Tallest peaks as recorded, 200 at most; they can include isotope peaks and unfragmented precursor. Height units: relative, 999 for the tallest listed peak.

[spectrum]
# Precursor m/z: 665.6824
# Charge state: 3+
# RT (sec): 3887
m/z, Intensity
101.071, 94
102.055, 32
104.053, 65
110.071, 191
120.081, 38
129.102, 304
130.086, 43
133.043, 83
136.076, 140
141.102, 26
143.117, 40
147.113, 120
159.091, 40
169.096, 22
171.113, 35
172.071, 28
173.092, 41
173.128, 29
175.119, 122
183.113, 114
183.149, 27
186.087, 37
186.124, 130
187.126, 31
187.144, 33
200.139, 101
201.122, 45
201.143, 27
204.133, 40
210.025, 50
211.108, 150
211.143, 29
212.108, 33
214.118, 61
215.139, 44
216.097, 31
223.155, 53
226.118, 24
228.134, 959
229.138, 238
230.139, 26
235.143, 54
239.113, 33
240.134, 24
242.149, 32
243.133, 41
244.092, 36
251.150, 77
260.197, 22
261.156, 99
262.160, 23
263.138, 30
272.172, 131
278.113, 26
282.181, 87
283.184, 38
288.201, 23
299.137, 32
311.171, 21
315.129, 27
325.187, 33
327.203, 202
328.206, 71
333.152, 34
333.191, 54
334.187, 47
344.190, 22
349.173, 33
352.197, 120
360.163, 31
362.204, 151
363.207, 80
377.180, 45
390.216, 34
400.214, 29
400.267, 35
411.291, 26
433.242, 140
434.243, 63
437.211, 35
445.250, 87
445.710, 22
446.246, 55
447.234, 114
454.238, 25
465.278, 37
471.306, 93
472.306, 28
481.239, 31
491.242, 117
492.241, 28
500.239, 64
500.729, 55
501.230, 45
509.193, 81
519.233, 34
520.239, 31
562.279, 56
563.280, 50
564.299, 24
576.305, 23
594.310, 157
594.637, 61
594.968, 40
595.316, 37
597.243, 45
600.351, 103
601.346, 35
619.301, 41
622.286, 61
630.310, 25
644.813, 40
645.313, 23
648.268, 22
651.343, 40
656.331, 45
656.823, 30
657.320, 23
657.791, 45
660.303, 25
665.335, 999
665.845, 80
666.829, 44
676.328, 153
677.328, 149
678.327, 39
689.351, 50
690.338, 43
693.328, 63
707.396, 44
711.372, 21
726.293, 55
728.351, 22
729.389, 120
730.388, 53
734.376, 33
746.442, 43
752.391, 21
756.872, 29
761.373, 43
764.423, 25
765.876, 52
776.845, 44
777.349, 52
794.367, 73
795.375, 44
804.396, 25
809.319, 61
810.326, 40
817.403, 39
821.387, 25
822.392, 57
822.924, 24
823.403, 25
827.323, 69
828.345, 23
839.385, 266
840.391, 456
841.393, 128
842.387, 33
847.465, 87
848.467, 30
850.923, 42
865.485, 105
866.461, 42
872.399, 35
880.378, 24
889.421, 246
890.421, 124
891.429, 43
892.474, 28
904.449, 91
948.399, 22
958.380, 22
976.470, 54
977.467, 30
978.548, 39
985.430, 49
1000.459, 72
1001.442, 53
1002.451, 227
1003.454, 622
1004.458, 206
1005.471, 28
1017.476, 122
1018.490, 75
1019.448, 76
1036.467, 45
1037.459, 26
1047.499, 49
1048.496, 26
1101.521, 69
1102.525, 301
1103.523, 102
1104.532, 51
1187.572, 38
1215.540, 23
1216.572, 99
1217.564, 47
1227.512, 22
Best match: ITHIELTGIQC(cam)EEAKPR (0.99)
Modified residues: carbamidomethylation on C11
Monoisotopic mass: 1994.0255 Da
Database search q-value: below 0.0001
From protein: Protein NDRG3 (DPMN_126267, A0A9D4GVE0)
Protein positions: 45-61
Residues whose order the peaks leave open: I1-T2, E5-L6
Peak assignments:
immonium Q	101.071
immonium E	102.055
immonium H	110.071
immonium C(cam)	133.043
y1	175.119
a2	187.144
b2	215.139
y2	272.172
b3-H2O	334.187
b3	352.197
y3	400.267
b8++	433.242
b4	465.278
y4	471.306
y4 M+1	472.306
internal THIE	481.239
y8-H2O++	500.239
y8-NH3++	500.729
y8-NH3++ M+1	501.230
b5-H2O	576.305
y5	600.351
y11++	644.813
y11++ M+1	645.313
b12-H2O++	689.351
b6	707.396
y6-H2O	711.372
y6	729.389
y6 M+1	730.388
y13-H2O++	756.872
y13++	765.876
b8-H2O	847.465
b8-H2O M+1	848.467
b8	865.485
y7-NH3	872.399
y7	889.421
y7 M+1	890.421
y7 M+2	891.429
b9	978.548
y8-NH3	1000.459
y8	1017.476
y10	1187.572
Probably mixed in: INVYYNEATGGK, 2+, precursor 664.83. Ions: y1 147.113, y2 204.133, b2 228.134, y3 261.156, b3 327.203, y4 362.204, y6 562.279, y7 676.328, y8 839.385, y9 1002.451, y10 1101.521

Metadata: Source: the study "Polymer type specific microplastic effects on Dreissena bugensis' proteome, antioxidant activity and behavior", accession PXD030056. The biological material was derived from Dreissena rostriformis bugensis. Experimental condition: material: digestive gland. Digestion of the proteins employed trypsin. Instrument: Q Exactive HF-X.